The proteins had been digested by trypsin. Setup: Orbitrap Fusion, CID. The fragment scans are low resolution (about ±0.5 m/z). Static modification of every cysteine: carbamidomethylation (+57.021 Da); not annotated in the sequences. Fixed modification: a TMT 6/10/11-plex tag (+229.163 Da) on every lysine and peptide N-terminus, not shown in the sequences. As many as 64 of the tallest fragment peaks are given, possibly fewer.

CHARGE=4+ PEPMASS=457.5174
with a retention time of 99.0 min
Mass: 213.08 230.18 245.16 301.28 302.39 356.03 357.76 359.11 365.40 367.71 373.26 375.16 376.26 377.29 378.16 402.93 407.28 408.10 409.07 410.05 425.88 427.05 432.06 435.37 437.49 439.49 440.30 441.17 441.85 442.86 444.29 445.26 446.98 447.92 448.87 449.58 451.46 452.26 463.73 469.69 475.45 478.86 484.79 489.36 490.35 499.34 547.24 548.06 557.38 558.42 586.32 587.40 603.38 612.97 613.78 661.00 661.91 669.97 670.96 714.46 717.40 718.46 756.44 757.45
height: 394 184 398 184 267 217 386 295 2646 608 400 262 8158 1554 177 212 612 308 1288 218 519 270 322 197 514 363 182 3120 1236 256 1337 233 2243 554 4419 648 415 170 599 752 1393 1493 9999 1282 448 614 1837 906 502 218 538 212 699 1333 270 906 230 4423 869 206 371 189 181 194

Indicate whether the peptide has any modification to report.
Yes, the following: oxidation on M3.

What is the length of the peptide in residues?
9 residues.

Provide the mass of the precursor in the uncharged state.
That works out to 1826.040 Da: (m/z − 1.00728) × 4.

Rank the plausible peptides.
FKM(ox)PDMNIK - high or FKMPDM(ox)NIK - very low
The fragments leave the site open.

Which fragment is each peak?
y1 at 376.26, b3^2 at 441.17, y2 at 489.36, y2 13C at 490.35, y7^2 or b5^2 at 547.24, y3 at 603.38, b6^2 at 612.97, b7-H2O^2 at 661.00, b7^2 at 669.97

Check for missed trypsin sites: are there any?
Number missed: 1, directly after K2.

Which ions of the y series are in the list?
y1, y2 and y3.

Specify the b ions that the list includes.
b3, b6 and b7.